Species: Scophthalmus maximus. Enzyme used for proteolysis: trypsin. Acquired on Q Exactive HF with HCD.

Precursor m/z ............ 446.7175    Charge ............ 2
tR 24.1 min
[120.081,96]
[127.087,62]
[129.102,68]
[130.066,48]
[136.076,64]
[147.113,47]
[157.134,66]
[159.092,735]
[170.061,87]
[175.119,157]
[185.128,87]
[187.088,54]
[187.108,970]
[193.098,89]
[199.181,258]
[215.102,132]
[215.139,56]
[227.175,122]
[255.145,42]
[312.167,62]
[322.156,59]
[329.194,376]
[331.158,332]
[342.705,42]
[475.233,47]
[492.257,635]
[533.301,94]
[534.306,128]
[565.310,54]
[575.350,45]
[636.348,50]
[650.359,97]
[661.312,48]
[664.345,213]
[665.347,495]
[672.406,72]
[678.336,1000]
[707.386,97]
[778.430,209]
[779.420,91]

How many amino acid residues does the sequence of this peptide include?
Residues: 7.

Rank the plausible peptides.
DVWYGPR (0.98)

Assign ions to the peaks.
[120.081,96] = ?
[127.087,62] = ?
[129.102,68] = ?
[130.066,48] = ?
[136.076,64] = imm. Y
[147.113,47] = ?
[157.134,66] = ?
[159.092,735] = imm. W
[170.061,87] = ?
[175.119,157] = y1
[185.128,87] = ?
[187.088,54] = ?
[187.108,970] = a2
[193.098,89] = ?
[199.181,258] = ?
[215.102,132] = b2
[215.139,56] = ?
[227.175,122] = ?
[255.145,42] = y2-17
[312.167,62] = y3-17
[322.156,59] = ?
[329.194,376] = y3
[331.158,332] = y5-17^2
[342.705,42] = ?
[475.233,47] = y4-17
[492.257,635] = y4
[533.301,94] = ?
[534.306,128] = ?
[565.310,54] = ?
[575.350,45] = ?
[636.348,50] = ?
[650.359,97] = ?
[661.312,48] = y5-17
[664.345,213] = ?
[665.347,495] = ?
[672.406,72] = ?
[678.336,1000] = y5
[707.386,97] = ?
[778.430,209] = ?
[779.420,91] = ?

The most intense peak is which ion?
The peak at m/z 678.336 belongs to y5, i.e. the last 5 residues (WYGPR), charge 1+.

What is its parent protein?
Lactoylglutathione lyase (F2P81_004883, A0A6A4T7M5), residues 610 to 616; it is shared, with other genes numbering 2.

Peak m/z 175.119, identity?
m/z 175.119 is assigned as y1, that is, the last residue (R), charge 1+.